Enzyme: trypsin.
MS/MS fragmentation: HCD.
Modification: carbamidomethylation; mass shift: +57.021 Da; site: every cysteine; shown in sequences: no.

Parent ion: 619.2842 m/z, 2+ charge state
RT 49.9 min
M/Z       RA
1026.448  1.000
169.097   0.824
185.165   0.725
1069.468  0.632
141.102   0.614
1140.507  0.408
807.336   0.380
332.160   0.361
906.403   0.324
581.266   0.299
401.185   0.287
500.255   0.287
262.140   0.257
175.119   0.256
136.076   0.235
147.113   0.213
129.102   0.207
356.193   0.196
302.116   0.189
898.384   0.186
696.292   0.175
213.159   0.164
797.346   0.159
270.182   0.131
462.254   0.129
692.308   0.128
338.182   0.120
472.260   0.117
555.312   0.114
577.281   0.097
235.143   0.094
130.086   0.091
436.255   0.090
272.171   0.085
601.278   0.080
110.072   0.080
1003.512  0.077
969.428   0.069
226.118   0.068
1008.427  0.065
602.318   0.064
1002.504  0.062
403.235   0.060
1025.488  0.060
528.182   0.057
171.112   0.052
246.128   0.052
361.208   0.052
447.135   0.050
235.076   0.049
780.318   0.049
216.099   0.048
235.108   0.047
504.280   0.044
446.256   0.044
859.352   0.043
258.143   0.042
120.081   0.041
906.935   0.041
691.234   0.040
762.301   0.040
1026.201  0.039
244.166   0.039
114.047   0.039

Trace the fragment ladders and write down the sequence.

Precursor: m/z 619.2842; charge: 2+; neutral mass: 1236.554 Da.

y-ion series, C-terminus onward, starting at 19.018 (water plus a proton):
y1 147.113: +128.095 = K
y2 262.140: +115.027 = D
y3 361.208: +99.068 = V
y4 462.254: +101.046 = T
y5 577.281: +115.027 = D
y6 692.308: +115.027 = D
y7 807.336: +115.028 = D
y8 906.403: +99.067 = V
y9 1069.468: +163.065 = Y
y10 1140.507: +71.039 = A
The gap from the last y ion to the whole peptide (MH+) is 97.05, which corresponds to P

For the b series, read from the N-terminus and start from a proton (1.007):
b2 169.097: +168.090 = a gap that fits A + P (order open)
b3 332.160: +163.063 = Y

It matches PAYVDDDTVDK, which is 1236.551 Da by calculation.

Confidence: confident, 99%
Ion assignments:
129.10,y1-H2O+
130.09,y1-NH3+
136.08,imm(Y)
141.10,a2+
147.11,y1+
169.10,b2+
235.11,internal AY
262.14,y2+
332.16,b3+
361.21,y3+
447.14,internal DDDT
462.25,y4+
577.28,y5+
692.31,y6+
807.34,y7+
859.35,b8-H2O+
906.40,y8+
1069.47,y9+
1140.51,y10+